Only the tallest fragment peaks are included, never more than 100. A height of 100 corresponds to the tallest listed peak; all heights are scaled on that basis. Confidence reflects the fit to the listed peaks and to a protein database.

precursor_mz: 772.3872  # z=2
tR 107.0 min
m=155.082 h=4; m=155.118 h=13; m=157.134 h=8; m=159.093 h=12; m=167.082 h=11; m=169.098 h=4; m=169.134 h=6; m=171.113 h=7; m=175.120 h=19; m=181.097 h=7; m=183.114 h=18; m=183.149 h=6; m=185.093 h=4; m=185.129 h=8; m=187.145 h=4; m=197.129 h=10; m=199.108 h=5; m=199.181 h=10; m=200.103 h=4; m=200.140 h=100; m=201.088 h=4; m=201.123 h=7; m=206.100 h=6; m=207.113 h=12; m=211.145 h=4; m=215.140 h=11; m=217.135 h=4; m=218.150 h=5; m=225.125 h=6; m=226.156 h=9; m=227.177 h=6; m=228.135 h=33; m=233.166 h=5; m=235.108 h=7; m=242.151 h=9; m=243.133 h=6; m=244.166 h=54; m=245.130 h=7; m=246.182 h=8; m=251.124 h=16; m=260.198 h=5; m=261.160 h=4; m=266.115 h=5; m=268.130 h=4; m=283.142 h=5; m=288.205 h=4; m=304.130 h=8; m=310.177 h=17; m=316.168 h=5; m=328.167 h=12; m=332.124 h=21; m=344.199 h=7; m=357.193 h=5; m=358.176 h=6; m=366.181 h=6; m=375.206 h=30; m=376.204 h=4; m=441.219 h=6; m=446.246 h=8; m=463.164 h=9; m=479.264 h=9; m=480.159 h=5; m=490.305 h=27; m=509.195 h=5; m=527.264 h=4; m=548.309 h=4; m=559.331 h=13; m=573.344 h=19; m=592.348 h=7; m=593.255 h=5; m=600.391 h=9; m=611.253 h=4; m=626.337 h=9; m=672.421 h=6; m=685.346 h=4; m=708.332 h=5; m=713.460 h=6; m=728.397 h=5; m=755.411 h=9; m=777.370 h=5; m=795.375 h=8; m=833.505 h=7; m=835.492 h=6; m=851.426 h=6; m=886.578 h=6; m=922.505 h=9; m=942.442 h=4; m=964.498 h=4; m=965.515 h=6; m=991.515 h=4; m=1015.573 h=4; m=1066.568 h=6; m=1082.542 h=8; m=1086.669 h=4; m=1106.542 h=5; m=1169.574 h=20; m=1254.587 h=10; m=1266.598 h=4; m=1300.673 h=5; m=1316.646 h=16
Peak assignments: y2 +PK (244.166), y4 +AM (446.246), y5 +L (559.331), y6 +I (672.421), y8 +SY (922.505), y9 +C(+57.02) (1082.542), y11 +FS (1316.646), b2 +NL (228.135), b3 +F (375.206), b10 (1169.574), y2-H2O (226.156), b3-H2O (357.193), b3-NH3 (358.176), a2 (200.140)
Top hit: NLFSC(+57.02)SYILAMPK
Est. probability: 99%
Modifications: carbamidomethylation on C5 | Precursor error: +1.5 ppm | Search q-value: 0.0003 | Measured neutral mass: 1542.760 Da | Order not shown by the fragments: N1-L2, S6-Y7, P12-K13

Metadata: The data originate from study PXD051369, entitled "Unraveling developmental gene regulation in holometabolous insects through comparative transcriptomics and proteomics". Origin (species): Bombyx mori. The sample: material: whole animal; time: pupa, day 3 post-pupation; stage: pupa. Digestion: trypsin. Acquired on Orbitrap Exploris 480 with HCD.